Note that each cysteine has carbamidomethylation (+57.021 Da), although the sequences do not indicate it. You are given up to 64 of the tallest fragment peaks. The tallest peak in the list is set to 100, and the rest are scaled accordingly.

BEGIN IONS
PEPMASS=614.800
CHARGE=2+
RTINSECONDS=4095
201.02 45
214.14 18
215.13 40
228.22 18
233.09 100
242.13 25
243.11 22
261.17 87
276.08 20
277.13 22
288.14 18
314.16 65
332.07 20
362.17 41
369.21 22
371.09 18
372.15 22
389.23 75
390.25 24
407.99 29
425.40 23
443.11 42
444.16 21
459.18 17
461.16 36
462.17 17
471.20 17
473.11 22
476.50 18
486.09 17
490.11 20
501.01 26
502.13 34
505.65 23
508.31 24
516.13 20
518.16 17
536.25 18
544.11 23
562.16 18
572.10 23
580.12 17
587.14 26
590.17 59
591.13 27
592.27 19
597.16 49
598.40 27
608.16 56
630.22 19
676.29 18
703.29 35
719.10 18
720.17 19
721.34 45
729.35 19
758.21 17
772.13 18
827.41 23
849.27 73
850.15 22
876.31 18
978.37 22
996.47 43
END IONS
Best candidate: EAMEFLQFLT
Certainty: 0.99
Mods: none
Theoretical neutral mass: 1227.5846 Da
Share of listed intensity explained: 40%
Backbone bonds with an ion: 7 of 9
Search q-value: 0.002
Protein: Uncharacterized ABC transporter extracellular-binding protein YurO (yurO, O32156)
Protein's organism: Bacillus subtilis
Ion assignments: b2 = 201.02; y2-18 = 215.13; y2 = 233.09; b3-18 = 314.16; b3 = 332.07; b4-18 = 443.11; b4 = 461.16; y4 = 508.31; b5-18 = 590.17; b5-18 13C = 591.13; b5 = 608.16; b6-18 = 703.29; b6 = 721.34; b7 = 849.27; b7 13C = 850.15; b8-18 = 978.37; b8 = 996.47

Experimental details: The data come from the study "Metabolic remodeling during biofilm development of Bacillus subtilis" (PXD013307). The biological source of the sample is Bacillus subtilis subsp. subtilis NCIB 3610 = ATCC 6051 = DSM 10. Digestion was done with trypsin. MS/MS fragmentation: HCD. Fragment m/z values are accurate only to about 0.5.